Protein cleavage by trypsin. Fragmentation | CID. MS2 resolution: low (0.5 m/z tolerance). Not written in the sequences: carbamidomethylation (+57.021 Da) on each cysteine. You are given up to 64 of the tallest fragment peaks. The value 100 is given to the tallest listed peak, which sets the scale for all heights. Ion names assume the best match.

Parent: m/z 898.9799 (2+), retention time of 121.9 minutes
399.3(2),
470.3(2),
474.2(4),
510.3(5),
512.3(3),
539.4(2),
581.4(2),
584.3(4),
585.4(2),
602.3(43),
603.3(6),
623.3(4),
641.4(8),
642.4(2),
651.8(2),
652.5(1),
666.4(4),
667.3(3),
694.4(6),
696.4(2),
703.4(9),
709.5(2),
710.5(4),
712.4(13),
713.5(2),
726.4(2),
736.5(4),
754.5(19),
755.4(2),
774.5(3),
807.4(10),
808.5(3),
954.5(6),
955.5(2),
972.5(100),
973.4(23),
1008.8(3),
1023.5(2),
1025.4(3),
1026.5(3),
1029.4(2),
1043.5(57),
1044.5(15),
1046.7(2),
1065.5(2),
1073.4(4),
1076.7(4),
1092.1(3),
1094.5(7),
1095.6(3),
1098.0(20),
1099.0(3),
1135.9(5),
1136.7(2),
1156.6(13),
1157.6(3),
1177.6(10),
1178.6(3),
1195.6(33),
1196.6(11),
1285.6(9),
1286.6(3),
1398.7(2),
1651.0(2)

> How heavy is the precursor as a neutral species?
Neutral mass = 2 × (m/z − 1.00728) = 1795.945 Da.

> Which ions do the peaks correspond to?
602.3 [y5] | 703.4 [y6 +T] | 774.5 [y7 +A] | 972.5 [y9 +PT] | 1043.5 [y10 +A] | 1156.6 [y11 +I] | 1285.6 [y12 +E] | 512.3 [b5] | 641.4 [b6 +E] | 754.5 [b7 +I] | 1023.5 [b10 +APT] | 1094.5 [b11 +A] | 1195.6 [b12 +T] | 584.3 [y5-H2O] | 954.5 [y9-H2O] | 1025.4 [y10-H2O] | 1026.5 [y10-NH3] | 623.3 [b6-H2O] | 736.5 [b7-H2O] | 807.4 [b8-H2O] | 1076.7 [b11-H2O] | 1177.6 [b12-H2O] | 726.4 [a7] | 603.3 [y5 13C] | 642.4 [b6 13C] | 755.4 [b7 13C] | 808.5 [b8-H2O 13C] | 973.4 [y9 13C] | 1044.5 [y10 13C] | 1095.6 [b11 13C] | 1157.6 [y11 13C] | 1196.6 [b12 13C] | 1286.6 [y12 13C]

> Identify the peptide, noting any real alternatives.
GLDLLEIAPTATPPTCK [99%]

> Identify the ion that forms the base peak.
Peak m/z 972.5 -> y9: the last 9 residues (PTATPPTCK), charge 1+.

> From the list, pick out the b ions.
b5, b6, b7, b10, b11 and b12.

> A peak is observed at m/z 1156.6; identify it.
m/z: 1156.6 | Ion: y11 | Description: the last 11 residues (IAPTATPPTCK), charge 1+

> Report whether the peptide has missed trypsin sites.
It has none.